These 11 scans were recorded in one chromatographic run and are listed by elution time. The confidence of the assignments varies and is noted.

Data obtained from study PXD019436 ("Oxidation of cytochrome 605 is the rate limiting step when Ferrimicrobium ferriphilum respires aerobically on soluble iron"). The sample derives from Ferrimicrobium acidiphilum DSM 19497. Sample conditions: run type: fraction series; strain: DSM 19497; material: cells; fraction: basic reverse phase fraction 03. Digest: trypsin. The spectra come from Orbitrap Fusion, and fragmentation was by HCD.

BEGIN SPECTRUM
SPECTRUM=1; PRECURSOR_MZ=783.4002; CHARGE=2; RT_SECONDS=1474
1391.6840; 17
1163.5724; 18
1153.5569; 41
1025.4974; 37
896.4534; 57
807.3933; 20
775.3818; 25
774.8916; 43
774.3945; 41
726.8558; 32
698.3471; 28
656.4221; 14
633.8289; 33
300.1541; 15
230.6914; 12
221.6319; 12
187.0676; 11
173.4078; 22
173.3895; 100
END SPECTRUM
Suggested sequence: LGELQEHQEVVER
Reliability: firm, 99%
Neutral mass: 1564.786 Da
Fragment annotation: [(896.4534, "y(7)"), (774.8916, "precursor-NH3^2"), (774.3945, "precursor-H2O^2"), (1153.5569, "y(9)"), (1025.4974, "y(8)"), (633.8289, "y(10)^2"), (726.8558, "y(12)^2"), (698.3471, "y(11)^2"), (807.3933, "b(7)"), (1163.5724, "b(10)"), (1391.6840, "b(12)"), (300.1541, "b(3)")]

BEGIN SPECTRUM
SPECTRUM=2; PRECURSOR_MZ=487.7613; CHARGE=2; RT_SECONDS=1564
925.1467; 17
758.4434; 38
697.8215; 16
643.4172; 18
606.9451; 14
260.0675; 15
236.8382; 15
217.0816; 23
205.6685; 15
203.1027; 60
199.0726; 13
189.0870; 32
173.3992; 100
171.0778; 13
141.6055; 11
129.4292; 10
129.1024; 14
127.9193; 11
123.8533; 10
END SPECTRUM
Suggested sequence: DTDGVLLNK
Reliability: fair, 80%
Neutral mass: 973.508 Da
Fragment annotation: [(758.4434, "y(7)"), (189.0870, "a(2)"), (217.0816, "b(2)"), (643.4172, "y(6)"), (129.1024, "y(1)-H2O"), (199.0726, "b(2)-H2O")]

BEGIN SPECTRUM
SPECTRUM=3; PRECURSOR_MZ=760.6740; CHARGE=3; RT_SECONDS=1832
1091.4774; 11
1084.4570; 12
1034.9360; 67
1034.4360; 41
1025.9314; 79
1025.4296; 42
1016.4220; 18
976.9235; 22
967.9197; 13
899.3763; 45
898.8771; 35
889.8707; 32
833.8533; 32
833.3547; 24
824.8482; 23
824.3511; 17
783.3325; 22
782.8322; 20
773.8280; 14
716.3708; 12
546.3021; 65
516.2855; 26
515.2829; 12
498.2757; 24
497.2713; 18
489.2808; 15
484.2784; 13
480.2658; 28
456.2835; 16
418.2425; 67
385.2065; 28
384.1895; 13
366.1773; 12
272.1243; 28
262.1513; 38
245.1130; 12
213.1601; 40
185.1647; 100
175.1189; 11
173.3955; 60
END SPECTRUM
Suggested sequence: no peptide assigned
Neutral mass: 2279.000 Da

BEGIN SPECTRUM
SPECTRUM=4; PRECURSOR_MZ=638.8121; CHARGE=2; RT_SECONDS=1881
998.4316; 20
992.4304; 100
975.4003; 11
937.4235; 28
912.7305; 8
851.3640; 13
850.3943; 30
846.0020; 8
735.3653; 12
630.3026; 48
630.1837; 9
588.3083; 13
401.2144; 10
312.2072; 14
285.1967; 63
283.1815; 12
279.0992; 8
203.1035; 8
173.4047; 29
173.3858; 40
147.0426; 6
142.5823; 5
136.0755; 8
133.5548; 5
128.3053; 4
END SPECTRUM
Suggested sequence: unknown
Neutral mass: 1275.610 Da

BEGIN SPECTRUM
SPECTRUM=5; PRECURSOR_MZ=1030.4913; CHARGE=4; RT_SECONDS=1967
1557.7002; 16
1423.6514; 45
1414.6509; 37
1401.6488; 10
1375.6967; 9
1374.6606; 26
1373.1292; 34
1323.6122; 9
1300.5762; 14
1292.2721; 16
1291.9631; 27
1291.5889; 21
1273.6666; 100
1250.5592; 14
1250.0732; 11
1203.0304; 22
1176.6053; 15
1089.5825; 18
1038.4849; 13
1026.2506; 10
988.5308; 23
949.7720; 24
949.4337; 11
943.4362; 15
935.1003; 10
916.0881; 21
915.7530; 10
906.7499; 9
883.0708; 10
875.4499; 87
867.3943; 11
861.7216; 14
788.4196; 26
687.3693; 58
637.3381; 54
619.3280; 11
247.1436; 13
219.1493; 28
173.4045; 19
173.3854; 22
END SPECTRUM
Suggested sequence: FVTEM[+15.9949]NSYAQSLGLHHTHYGDPSGVTPSTLSTPSDQLK
Reliability: good, 90%
Neutral mass: 4117.936 Da
Fragment annotation: [(1273.6666, "y(12)"), (875.4499, "y(8)"), (687.3693, "y(6)"), (637.3381, "y(12)^2"), (1423.6514, "b(26)^2"), (1414.6509, "b(26)-H2O^2"), (1373.1292, "b(25)^2"), (219.1493, "a(2)"), (788.4196, "y(7)"), (949.7720, "b(26)^3 iso1"), (988.5308, "y(9)"), (1203.0304, "b(21)^2"), (916.0881, "b(25)^3 iso1"), (1089.5825, "y(10)"), (1176.6053, "y(11)"), (247.1436, "b(2)"), (949.4337, "b(26)^3"), (915.7530, "b(25)^3"), (1026.2506, "precursor-NH3^4")]

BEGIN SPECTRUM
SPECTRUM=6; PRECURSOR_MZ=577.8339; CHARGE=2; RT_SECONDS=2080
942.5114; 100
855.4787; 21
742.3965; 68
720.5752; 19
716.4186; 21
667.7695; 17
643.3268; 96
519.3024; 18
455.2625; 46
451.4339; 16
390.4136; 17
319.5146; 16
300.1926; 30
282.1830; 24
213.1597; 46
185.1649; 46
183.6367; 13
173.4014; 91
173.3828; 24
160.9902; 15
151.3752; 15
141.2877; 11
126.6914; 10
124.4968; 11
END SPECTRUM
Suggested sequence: unassigned
Neutral mass: 1153.653 Da

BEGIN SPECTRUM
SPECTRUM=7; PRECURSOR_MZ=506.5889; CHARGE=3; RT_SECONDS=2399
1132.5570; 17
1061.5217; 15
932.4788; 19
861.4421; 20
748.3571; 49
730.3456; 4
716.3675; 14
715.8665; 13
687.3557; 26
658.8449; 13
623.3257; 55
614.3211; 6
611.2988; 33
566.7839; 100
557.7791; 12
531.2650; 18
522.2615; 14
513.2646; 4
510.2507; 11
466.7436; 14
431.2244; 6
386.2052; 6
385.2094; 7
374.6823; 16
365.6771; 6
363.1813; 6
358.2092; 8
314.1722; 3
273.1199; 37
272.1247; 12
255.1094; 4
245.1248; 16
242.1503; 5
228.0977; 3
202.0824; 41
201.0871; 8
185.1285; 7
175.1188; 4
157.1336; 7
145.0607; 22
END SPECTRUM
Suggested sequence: SGGAIAEALHTFGMR
Reliability: firm, 99%
Neutral mass: 1516.745 Da
Fragment annotation: [(566.7839, "y(10)^2"), (623.3257, "y(11)^2"), (748.3571, "y(6)"), (202.0824, "b(3)"), (273.1199, "b(4)"), (611.2988, "y(5)"), (687.3557, "y(13)^2"), (145.0607, "b(2)"), (861.4421, "y(7)"), (932.4788, "y(8)"), (531.2650, "y(9)^2"), (1132.5570, "y(10)"), (374.6823, "y(6)^2"), (245.1248, "a(4)"), (1061.5217, "y(9)"), (522.2615, "y(9)-H2O^2"), (466.7436, "y(8)^2"), (716.3675, "y(14)^2 iso1"), (715.8665, "y(14)^2"), (658.8449, "y(12)^2"), (557.7791, "y(10)-H2O^2"), (272.1247, "internal AEA"), (510.2507, "y(4)"), (358.2092, "a(5)"), (201.0871, "internal AE"), (185.1285, "internal AI"), (157.1336, "internal AI-CO"), (385.2094, "internal AIAE"), (614.3211, "y(11)-H2O^2"), (365.6771, "y(6)-H2O^2"), (363.1813, "y(3)"), (386.2052, "b(5)"), (431.2244, "y(7)^2"), (242.1503, "internal GAI"), (255.1094, "b(4)-H2O"), (730.3456, "y(6)-H2O"), (175.1188, "y(1)"), (314.1722, "internal IAE")]

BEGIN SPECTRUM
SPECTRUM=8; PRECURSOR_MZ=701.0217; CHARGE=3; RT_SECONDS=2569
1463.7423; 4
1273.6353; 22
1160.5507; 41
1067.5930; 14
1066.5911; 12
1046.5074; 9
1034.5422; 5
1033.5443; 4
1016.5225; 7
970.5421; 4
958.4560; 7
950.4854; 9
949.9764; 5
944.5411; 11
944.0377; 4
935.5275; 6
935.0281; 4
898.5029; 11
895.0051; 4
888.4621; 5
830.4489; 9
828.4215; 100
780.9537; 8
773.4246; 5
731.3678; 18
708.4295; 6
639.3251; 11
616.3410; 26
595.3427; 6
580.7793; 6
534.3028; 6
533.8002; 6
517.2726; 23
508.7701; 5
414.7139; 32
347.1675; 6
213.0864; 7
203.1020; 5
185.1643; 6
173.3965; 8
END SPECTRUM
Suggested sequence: TTWLHPFYNLPDVGIGDR
Reliability: firm, 99%
Neutral mass: 2100.043 Da
Fragment annotation: [(828.4215, "y(8)"), (1160.5507, "b(9)"), (414.7139, "y(8)^2"), (616.3410, "y(6)"), (517.2726, "y(5)"), (1273.6353, "b(10)"), (731.3678, "y(7)"), (639.3251, "b(5)"), (1046.5074, "b(8)"), (950.4854, "y(16)^2 iso1"), (213.0864, "internal PD"), (347.1675, "y(3)"), (580.7793, "b(9)^2"), (203.1020, "b(2)"), (949.9764, "y(16)^2")]

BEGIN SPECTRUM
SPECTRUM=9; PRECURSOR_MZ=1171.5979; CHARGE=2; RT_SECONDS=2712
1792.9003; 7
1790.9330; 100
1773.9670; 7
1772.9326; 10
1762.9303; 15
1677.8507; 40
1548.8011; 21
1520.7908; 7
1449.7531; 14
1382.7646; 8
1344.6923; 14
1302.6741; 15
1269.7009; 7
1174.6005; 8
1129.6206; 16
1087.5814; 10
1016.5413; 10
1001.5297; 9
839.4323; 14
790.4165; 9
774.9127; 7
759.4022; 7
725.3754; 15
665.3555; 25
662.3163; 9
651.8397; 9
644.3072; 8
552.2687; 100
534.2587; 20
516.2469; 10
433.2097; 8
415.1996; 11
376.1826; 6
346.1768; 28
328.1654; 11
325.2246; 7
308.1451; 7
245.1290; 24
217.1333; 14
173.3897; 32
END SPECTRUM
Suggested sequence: no reliable match
Neutral mass: 2341.181 Da

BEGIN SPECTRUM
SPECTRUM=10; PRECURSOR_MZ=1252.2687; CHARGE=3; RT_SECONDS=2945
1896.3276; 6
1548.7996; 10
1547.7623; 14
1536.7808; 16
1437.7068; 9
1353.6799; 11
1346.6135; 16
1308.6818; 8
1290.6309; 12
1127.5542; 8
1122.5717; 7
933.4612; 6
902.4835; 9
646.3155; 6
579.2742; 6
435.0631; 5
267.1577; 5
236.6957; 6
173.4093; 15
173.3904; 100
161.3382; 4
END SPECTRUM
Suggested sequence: no peptide assigned
Neutral mass: 3753.784 Da

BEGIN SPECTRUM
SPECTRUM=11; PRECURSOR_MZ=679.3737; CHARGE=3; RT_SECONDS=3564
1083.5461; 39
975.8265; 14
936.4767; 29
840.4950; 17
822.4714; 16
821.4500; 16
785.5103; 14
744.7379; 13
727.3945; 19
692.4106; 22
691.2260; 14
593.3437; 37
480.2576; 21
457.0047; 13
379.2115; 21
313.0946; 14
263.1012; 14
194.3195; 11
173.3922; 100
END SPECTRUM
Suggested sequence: LATEAGALLIFDEVITGFR
Reliability: firm, 99%
Neutral mass: 2035.099 Da
Fragment annotation: [(1083.5461, "y(9)"), (593.3437, "y(5)"), (936.4767, "y(8)"), (692.4106, "y(6)"), (480.2576, "y(4)"), (379.2115, "y(3)"), (727.3945, "b(8)"), (840.4950, "b(9)"), (821.4500, "y(7)"), (822.4714, "b(9)-H2O"), (263.1012, "internal FD")]